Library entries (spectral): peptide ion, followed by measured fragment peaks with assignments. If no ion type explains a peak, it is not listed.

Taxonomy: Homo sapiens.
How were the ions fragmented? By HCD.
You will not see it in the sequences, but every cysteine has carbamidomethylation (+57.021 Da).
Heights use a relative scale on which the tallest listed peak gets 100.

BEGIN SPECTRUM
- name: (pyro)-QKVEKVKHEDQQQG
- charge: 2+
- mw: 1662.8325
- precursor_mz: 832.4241
- 186.089 <13%> (y2-H2O)
- 187.072 <11%> (y2-NH3)
- 204.098 <20%> (y2)
- 240.134 <24%> (b2)
- 314.146 <11%> (y3-H2O)
- 315.128 <14%> (y3-NH3)
- 321.192 <11%> (b3-H2O)
- 332.156 <13%> (y3)
- 339.203 <17%> (b3)
- 460.214 <10%> (y4)
- 468.245 <27%> (b4)
- 596.342 <17%> (b5)
- 602.820 <14%> (b10^2+)
- 666.848 <20%> (b11^2+)
- 677.400 <20%> (b6-H2O)
- 695.410 <58%> (b6)
- 722.371 <24%> (b12-NH3^2+)
- 730.879 <69%> (b12^2+)
- 786.398 <30%> (b13-NH3^2+)
- 794.909 <77%> (b13^2+)
- 823.509 <19%> (b7)
- 823.912 <100%> (prec-NH3^2+)
- 841.345 <47%> (y7)
- 942.551 <20%> (b8-H2O)
- 960.565 <11%> (b8)
- 969.440 <34%> (y8)
- 1068.512 <19%> (y9)
- 1089.614 <15%> (b9)
- 1196.605 <14%> (y10)
- 1204.634 <37%> (b10)
- 1332.693 <23%> (b11)
- 1460.753 <19%> (b12)
END SPECTRUM
Match probability: 0.99

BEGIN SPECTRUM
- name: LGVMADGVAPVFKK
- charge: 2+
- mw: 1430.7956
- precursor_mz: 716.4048
- 120.081 <8%> (imm F)
- 129.102 <42%> (y1-H2O)
- 171.113 <10%> (b2)
- 197.129 <14%> (int(PV))
- 268.164 <8%> (int(VAP))
- 270.181 <72%> (b3)
- 275.207 <8%> (y2)
- 276.170 <18%> (int(FK))
- 318.111 <9%> (int(MAD))
- 344.198 <9%> (int(PVF))
- 422.276 <36%> (y3)
- 472.293 <30%> (int(PVFK))
- 581.817 <14%> (y11^2+)
- 618.398 <100%> (y5)
- 689.436 <66%> (y6)
- 845.523 <50%> (y8)
- 960.557 <83%> (y9)
- 1031.585 <88%> (y10)
- 1162.628 <47%> (y11)
END SPECTRUM
Match probability: 0.99

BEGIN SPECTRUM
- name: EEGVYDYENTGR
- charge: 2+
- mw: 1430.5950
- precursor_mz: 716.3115
- 136.077 <9%> (imm Y)
- 175.121 <5%> (y1)
- 231.100 <10%> (a2)
- 232.142 <2%> (y2)
- 241.083 <22%> (b2-H2O)
- 259.095 <9%> (b2)
- 279.101 <2%> (int(YD))
- 286.144 <2%> (int(EGV))
- 298.106 <11%> (b3-H2O)
- 316.116 <14%> (b3)
- 333.190 <3%> (y3)
- 387.190 <11%> (a4)
- 397.175 <17%> (b4-H2O)
- 415.186 <6%> (b4)
- 447.233 <10%> (y4)
- 576.280 <17%> (y5)
- 739.344 <40%> (y6)
- 854.372 <59%> (y7)
- 1017.435 <100%> (y8)
- 1116.500 <3%> (y9)
- 1117.498 <3%> (y9 iso1)
- 1173.527 <25%> (y10)
END SPECTRUM
Match probability: 0.99

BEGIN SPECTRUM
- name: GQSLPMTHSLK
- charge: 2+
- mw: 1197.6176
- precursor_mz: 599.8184
- 110.072 <8%> (imm H)
- 129.103 <11%> (y1-H2O)
- 147.113 <7%> (y1)
- 169.062 <25%> (b2-NH3)
- 186.088 <35%> (b2)
- 255.110 <53%> (b3-H2O)
- 256.091 <11%> (b3-NH3)
- 273.121 <28%> (b3)
- 368.195 <9%> (b4-H2O)
- 407.220 <12%> (y7^2+)
- 484.293 <8%> (y4)
- 554.239 <8%> (int(PMTHS))
- 585.338 <12%> (y5)
- 667.325 <10%> (int(PMTHSL))
- 795.423 <12%> (y7-H2O)
- 813.433 <100%> (y7)
- 926.516 <9%> (y8)
- 1013.548 <22%> (y9)
END SPECTRUM
Match probability: 0.99

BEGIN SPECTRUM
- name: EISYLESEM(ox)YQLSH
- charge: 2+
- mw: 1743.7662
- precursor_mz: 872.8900
- 110.071 <8%> (imm H)
- 136.076 <62%> (imm Y)
- 156.077 <33%> (y1)
- 215.139 <51%> (a2)
- 223.107 <29%> (int(SY-CO))
- 225.100 <8%> (y2-H2O)
- 225.123 <22%> (b2-H2O)
- 243.109 <25%> (y2)
- 243.134 <45%> (b2)
- 249.160 <8%> (int(YL-CO))
- 251.103 <28%> (int(SY))
- 277.156 <8%> (int(YL))
- 312.156 <46%> (b3-H2O)
- 330.167 <14%> (b3)
- 356.190 <31%> (y3)
- 364.189 <15%> (int(ISY))
- 475.219 <81%> (b4-H2O)
- 484.252 <15%> (y4)
- 493.229 <30%> (b4)
- 588.303 <24%> (b5-H2O)
- 647.312 <32%> (y5)
- 794.354 <21%> (y6)
- 923.389 <23%> (y7)
- 946.423 <18%> (y8-CH4SO)
- 1010.424 <100%> (y8)
- 1075.471 <8%> (y9-CH4SO)
- 1121.468 <18%> (y9-H2O)
- 1122.455 <8%> (y9-NH3)
- 1139.465 <81%> (y9)
- 1252.547 <35%> (y10)
END SPECTRUM
Match probability: 0.99